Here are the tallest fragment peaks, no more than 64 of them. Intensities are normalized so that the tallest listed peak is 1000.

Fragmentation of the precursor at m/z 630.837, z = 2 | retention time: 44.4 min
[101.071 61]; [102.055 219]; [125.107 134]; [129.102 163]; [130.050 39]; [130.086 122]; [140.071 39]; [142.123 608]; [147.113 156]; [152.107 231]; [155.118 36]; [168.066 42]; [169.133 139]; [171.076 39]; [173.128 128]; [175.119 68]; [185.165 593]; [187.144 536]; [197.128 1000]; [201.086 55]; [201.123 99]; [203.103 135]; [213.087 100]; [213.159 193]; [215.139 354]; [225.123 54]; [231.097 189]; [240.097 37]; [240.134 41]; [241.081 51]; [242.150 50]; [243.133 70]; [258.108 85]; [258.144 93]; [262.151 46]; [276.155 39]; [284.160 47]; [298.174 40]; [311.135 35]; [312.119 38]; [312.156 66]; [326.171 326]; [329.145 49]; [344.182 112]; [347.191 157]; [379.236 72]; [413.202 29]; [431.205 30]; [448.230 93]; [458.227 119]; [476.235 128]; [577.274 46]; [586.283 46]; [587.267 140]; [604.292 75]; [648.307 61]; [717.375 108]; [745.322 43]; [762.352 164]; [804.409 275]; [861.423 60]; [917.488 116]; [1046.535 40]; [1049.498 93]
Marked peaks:
* 147.113 = y1
* 276.155 = y2
* 347.191 = y3
* 476.235 = y4
* 604.292 = y5
* 717.375 = y6
* 804.409 = y7
* 917.488 = y8
* 1046.535 = y9
* 215.139 = b2
* 344.182 = b3
* 129.102 = y1-H2O
* 130.086 = y1-NH3
* 258.144 = y2-H2O
* 458.227 = y4-H2O
* 586.283 = y5-H2O
* 587.267 = y5-NH3
* 197.128 = b2-H2O
* 326.171 = b3-H2O
* 187.144 = a2
* 173.128 = int(LS-CO)
* 201.086 = int(EA)
* 201.123 = int(LS)
* 203.103 = int(TE-CO)
* 213.087 = int(TE-H2O)
* 225.123 = int(EL-H2O)
* 231.097 = int(TE)
* 240.097 = int(QE-H2O)
* 242.150 = int(LQ)
* 243.133 = int(EL)
* 258.108 = int(QE)
* 311.135 = int(QEA-H2O)
* 329.145 = int(QEA)
* 101.071 = Imm-Q
* 102.055 = Imm-E
Rank 1: LTELSLQEAEK, 0.99
Modified residues: none
Elemental formula: C54H93N13O21
Share of listed intensity explained: 63%
Bond coverage: 9 of 10
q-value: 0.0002
Neutral mass: 1259.659 Da
Order taken from the database: L1-T2
Likely interfering peptide: VLSTVNAEWSR/2 at m/z 631.33, with y1 175.119, b2 213.159, y2 262.151, y3 448.230, y4 577.274, y5 648.307, y6 762.352, y7 861.423, y9 1049.498

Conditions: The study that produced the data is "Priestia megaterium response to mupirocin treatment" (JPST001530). Organism(s): Priestia megaterium NBRC 15308 = ATCC 14581. The sample: strain: NBRC 15308 (ATCC 14581). Proteins were digested with trypsin. The measurements were made on Q Exactive.